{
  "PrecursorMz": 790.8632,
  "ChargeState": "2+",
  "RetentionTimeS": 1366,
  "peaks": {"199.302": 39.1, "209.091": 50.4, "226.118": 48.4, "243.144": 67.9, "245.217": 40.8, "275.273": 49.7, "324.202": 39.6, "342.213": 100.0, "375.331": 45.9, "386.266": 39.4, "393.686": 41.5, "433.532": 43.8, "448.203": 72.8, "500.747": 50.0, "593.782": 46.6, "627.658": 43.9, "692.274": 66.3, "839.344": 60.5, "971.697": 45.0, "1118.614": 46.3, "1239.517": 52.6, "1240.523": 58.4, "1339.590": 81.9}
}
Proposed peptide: NKVNNTAFEDGKDE, 0.90
Molecular formula: C65H101N19O27
Theoretical neutral mass: 1579.7114 Da
Mass error: +0.3 ppm
Intensity explained: 50%
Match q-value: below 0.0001
Species: Chaetomium thermophilum
Neutral mass: 1579.712 Da
Order taken from the database: N1-K2, N4-A7, E9-D10, G11-E14
Annotated peaks:
226.118 b2-NH3
243.144 b2
324.202 b3-H2O
342.213 b3
448.203 y4
500.747 b9-H2O^2
692.274 y6
839.344 y7
1239.517 y11
1240.523 y11 iso1

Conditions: The sample comes from Thermochaetoides thermophila. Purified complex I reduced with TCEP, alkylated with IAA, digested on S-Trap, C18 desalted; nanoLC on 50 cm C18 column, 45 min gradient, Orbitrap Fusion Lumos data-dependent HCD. Sample details: material: purified mitochondrial complex I. Digestion enzyme: trypsin. Instrument = Orbitrap Fusion Lumos; fragmentation = HCD.